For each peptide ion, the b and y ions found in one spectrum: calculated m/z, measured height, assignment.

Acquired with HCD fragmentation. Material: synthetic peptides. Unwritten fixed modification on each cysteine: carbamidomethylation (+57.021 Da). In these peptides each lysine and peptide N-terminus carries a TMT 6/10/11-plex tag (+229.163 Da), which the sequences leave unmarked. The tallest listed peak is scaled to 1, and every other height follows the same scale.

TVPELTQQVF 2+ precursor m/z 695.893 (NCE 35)
166.086;0.15 (y1)|265.155;0.09 (y2)|331.218;0.13 (b1)|430.286;0.75 (b2)|656.382;1.00 (b4)|769.466;0.84 (b5)
870.513;0.47 (b6)|998.572;0.22 (b7)|1126.631;0.10 (b8)

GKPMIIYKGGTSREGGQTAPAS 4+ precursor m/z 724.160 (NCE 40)
106.050;0.06 (y1)|177.087;0.10 (y2)|274.140;1.00 (y3)|287.192;0.08 (b1)|322.728;0.24 (b2++)|345.177;0.08 (y4)
371.255;0.02 (b3++)|436.775;0.28 (b4++)|493.317;0.35 (b5++)|540.349;0.08 (b8+++)|549.859;0.25 (b6++)|578.363;0.04 (b10+++)
612.046;0.03 (b11+++)|641.056;0.04 (b12+++)|644.450;0.17 (b2)|693.090;0.02 (b13+++)|736.104;0.02 (b14+++)|755.112;0.03 (b15+++)
774.119;0.12 (b16+++)|810.020;0.07 (b8++)|816.805;0.19 (b17+++)|838.530;0.02 (b9++)|850.487;0.31 (b18+++)|872.543;0.04 (b4)
874.166;0.10 (b19+++)|898.460;0.02 (y16++)|955.003;0.02 (y17++)|985.627;0.06 (b5)|1098.711;0.03 (b6)|1125.591;0.02 (y20++)
1224.704;0.02 (b17++)|1275.592;0.04 (y14)

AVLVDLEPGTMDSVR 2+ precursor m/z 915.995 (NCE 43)
175.119;0.43 (y1)|274.187;0.07 (y2)|301.207;1.00 (b1)|361.219;0.72 (y3)|400.276;0.80 (b2)|476.246;0.05 (y4)
513.360;0.47 (b3)|607.287;0.03 (y5)|612.428;0.13 (b4)|708.334;0.02 (y6)|727.455;0.51 (b5)|765.356;0.02 (y7)
840.539;0.10 (b6)|862.409;0.43 (y8)|969.582;0.10 (b7)|991.451;0.02 (y9)|1104.535;0.20 (y10)|1219.562;0.04 (y11)
1318.631;0.03 (y12)|1431.715;0.03 (y13)|1530.783;0.01 (y14)

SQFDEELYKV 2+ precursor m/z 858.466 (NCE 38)
317.202;0.51 (b1)|445.261;0.49 (b2)|475.344;0.59 (y2)|592.329;0.22 (b3)|638.407;0.50 (y3)|707.356;1.00 (b4)
751.492;0.31 (y4)|799.927;0.44 (b9++)|836.399;0.43 (b5)|880.534;0.18 (y5)|965.441;0.78 (b6)|1009.577;0.36 (y6)
1078.525;0.50 (b7)|1124.604;0.17 (y7)|1241.589;0.31 (b8)|1271.672;0.10 (y8)|1399.731;0.06 (y9)

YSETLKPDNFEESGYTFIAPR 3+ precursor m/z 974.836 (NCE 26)
590.853;0.60 (b6++)|696.892;1.00 (b8++)|956.491;0.20 (b12++)|1530.722;0.20 (y13)

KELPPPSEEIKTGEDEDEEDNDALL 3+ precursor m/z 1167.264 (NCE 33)
132.102;0.02 (y1)|245.186;0.16 (y2)|358.739;0.25 (b2++)|415.281;0.84 (b3++)|463.807;0.96 (b4++)|512.334;0.14 (b5++)
587.428;0.09 (b1)|604.376;0.09 (b7++)|668.897;0.16 (b8++)|716.471;0.30 (b2)|733.419;0.36 (b9++)|789.961;0.14 (b10++)
829.555;1.00 (b3)|926.608;0.05 (b4)|968.590;0.68 (b11++)|1019.114;0.23 (b12++)|1112.146;0.18 (b14++)|1169.659;0.20 (b15++)
1234.180;0.12 (b16++)|1291.694;0.29 (b17++)|1356.215;0.18 (b18++)|1420.736;0.11 (b19++)|1478.250;0.09 (b20++)|1592.785;0.04 (b22++)
1628.303;0.04 (b23++)

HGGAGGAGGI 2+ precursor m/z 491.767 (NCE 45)
132.102;0.44 (y1)|189.123;0.26 (y2)|246.145;0.06 (y3)|305.169;0.86 (b5++)|333.680;1.00 (b6++)|367.229;0.31 (b1)
369.198;0.07 (b7++)|397.709;0.03 (b8++)|424.251;0.11 (b2)|481.272;0.33 (b3)|552.309;0.16 (b4)|609.331;0.17 (b5)
666.352;0.56 (b6)|737.389;0.08 (b7)|794.411;0.07 (b8)|851.432;0.04 (b9)